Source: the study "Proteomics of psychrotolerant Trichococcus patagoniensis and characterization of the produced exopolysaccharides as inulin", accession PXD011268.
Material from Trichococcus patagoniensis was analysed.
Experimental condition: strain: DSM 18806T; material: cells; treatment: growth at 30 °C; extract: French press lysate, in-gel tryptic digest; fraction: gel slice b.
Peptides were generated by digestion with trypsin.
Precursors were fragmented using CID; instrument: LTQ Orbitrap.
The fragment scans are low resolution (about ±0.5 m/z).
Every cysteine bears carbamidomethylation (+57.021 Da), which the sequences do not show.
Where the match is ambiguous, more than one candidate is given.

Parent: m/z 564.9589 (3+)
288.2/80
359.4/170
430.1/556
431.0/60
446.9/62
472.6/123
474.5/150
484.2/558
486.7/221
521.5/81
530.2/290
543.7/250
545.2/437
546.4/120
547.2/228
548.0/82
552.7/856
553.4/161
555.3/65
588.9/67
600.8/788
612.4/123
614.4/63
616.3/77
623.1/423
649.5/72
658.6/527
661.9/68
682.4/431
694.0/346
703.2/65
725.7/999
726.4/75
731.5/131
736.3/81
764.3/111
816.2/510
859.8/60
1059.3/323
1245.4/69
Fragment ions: 288.2 is y2 +IR, 359.4 is y3 +A, 545.2 is y5 +DA, 616.3 is y6 +A, 731.5 is y7 +D, 486.7 is y9^2 +IK, 543.7 is y10^2 +N, 600.8 is y11^2 +N, 682.4 is y12^2 +Y, 725.7 is y13^2 +S, 530.2 is b9-H2O^2, 430.1 is y4 or y8^2, 546.4 is y5 13C
ID: ELSYNNIKDADAAIR
Assignment confidence: 99%
Modifications: none
Chemical formula: C72H117N21O26
Monoisotopic mass: 1691.8479 Da
Share of listed intensity explained: 46%
Cleavages seen: 10 of 14
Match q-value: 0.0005
Source protein: Bifunctional purine biosynthesis protein PurH (purH, A0A2T5III6)
Species: Trichococcus patagoniensis